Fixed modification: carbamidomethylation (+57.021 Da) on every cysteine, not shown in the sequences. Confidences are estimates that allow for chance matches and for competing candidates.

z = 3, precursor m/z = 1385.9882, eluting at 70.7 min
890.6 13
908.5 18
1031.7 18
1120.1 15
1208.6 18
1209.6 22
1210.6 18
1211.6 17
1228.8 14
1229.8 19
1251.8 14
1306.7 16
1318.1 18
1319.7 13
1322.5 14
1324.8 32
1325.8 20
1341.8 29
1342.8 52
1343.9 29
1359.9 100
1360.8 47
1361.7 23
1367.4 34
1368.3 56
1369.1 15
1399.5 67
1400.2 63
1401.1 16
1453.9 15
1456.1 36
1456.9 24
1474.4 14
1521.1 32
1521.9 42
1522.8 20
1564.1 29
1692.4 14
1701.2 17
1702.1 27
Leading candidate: TLVNTNIFQSQIPGGM(ox)LSNMESQLEAQGAGDRMDEVMK (very low); TLVNTNIFQSQIPGGMLSNM(ox)ESQLEAQGAGDRMDEVMK (very low)
Measured neutral mass: 4154.943 Da
Fragment ions (best match):
890.6 13 n/a
908.5 18 y7
1031.7 18 b9
1120.1 15 y20++
1208.6 18 y11
1209.6 22 n/a
1210.6 18 n/a
1211.6 17 n/a
1228.8 14 b11-H2O
1229.8 19 n/a
1251.8 14 n/a
1306.7 16 n/a
1318.1 18 n/a
1319.7 13 y12-NH3
1322.5 14 y24++
1324.8 32 n/a
1325.8 20 n/a
1341.8 29 b12-H2O or y25-H2O++
1342.8 52 n/a
1343.9 29 n/a
1359.9 100 b12
1360.8 47 b12 isotope
1361.7 23 n/a
1367.4 34 n/a
1368.3 56 n/a
1369.1 15 n/a
1399.5 67 y26++
1400.2 63 n/a
1401.1 16 n/a
1453.9 15 n/a
1456.1 36 y27++
1456.9 24 n/a
1474.4 14 n/a
1521.1 32 n/a
1521.9 42 n/a
1522.8 20 n/a
1564.1 29 n/a
1692.4 14 n/a
1701.2 17 y31++
1702.1 27 n/a

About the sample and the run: Species: Cutibacterium granulosum DSM 20700. For digestion, trypsin was used. Instrument used: Orbitrap Fusion Lumos. Fragmentation used: CID. Fragment masses are of low resolution, good to about 0.5 m/z.